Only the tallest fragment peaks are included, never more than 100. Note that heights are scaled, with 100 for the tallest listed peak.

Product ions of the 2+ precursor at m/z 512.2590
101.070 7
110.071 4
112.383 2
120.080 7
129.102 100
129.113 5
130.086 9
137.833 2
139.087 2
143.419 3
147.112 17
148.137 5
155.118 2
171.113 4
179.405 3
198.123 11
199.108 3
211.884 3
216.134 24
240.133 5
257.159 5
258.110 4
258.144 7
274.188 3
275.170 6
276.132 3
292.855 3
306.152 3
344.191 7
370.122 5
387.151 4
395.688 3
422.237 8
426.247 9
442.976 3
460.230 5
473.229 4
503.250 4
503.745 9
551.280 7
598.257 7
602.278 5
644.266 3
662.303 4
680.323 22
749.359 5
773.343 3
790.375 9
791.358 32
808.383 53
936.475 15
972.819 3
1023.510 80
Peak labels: y1-H2O = 129.102 | p = 1023.510 | y6 = 808.383 | y6-NH3 = 791.358 | b2 = 216.134 | y5 = 680.323 | y1 = 147.112 | y7 = 936.475 | b2-H2O = 198.123 | y1-NH3 = 130.086 | p-NH3++ = 503.745 | y6-H2O = 790.375 | y3 = 422.237 | y2-NH3 = 258.144 | y4 = 551.280 | b3 = 344.191 | immonium Q = 101.070 | immonium F = 120.080 | y2 = 275.170 | b5 = 602.278 | y7-NH3++ = 460.230 | y2-H2O = 257.159 | p-H2O++ = 503.250 | internal-QE = 258.110 | internal-QEE = 387.151 | b4 = 473.229 | internal-FQ = 276.132 | y6-H2O++ = 395.688 | b2-NH3 = 199.108
Proposed sequence: SKQEEFQK
Match confidence: 0.99
Modifications: none | Formula: C44H70N12O16 | Theoretical neutral mass: 1022.5033 Da | Backbone bonds with an ion: 7 of 7 | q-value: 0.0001 | Order not shown by the fragments: none

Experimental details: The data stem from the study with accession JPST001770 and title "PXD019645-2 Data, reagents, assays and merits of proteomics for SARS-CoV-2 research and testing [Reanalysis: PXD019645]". The proteins underwent trypsin digestion. For these measurements the instrument was Orbitrap Fusion Lumos.